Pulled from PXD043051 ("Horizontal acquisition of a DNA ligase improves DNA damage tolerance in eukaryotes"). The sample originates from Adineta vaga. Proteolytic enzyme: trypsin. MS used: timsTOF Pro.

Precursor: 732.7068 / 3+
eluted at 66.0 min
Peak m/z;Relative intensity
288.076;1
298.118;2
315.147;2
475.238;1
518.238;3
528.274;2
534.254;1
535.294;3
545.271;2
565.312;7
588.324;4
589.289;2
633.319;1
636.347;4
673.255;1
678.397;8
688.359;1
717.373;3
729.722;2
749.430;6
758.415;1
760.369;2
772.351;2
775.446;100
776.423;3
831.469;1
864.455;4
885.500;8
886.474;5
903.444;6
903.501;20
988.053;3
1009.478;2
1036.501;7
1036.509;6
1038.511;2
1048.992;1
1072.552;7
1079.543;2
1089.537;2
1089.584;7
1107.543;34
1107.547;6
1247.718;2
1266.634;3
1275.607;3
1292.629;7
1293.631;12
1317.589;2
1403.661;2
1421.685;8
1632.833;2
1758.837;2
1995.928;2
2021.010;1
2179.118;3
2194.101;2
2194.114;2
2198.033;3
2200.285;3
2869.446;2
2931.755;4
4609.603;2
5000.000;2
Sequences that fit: {"LVHNATIDGDAWQPLINYR": "fairly high, 90%"}
Calculated mass: 2195.1124 Da
Error: -6.3 ppm
Matched intensity: 69%
Cleavages seen: 10 of 18
Precursor neutral mass: 2195.099 Da
Order not shown by the fragments: L1-A5, G9-D10, I16-R19
Matched peaks:
315.147  int WQ
535.294  b5+
545.271  b11-H2O++
565.312  y4+
636.347  b6+
678.397  y5+
749.430  b7+
758.415  y6-NH3+
775.446  y6+
864.455  b8+
886.474  y7-NH3+
903.501  y7+
1036.509  b10+
1072.552  y8-NH3+
1079.543  a11+
1089.537  b11-H2O+
1089.584  y8+
1107.543  b11+
1275.607  b12-H2O+
1293.631  b12+
1403.661  b13-H2O+
1421.685  b13+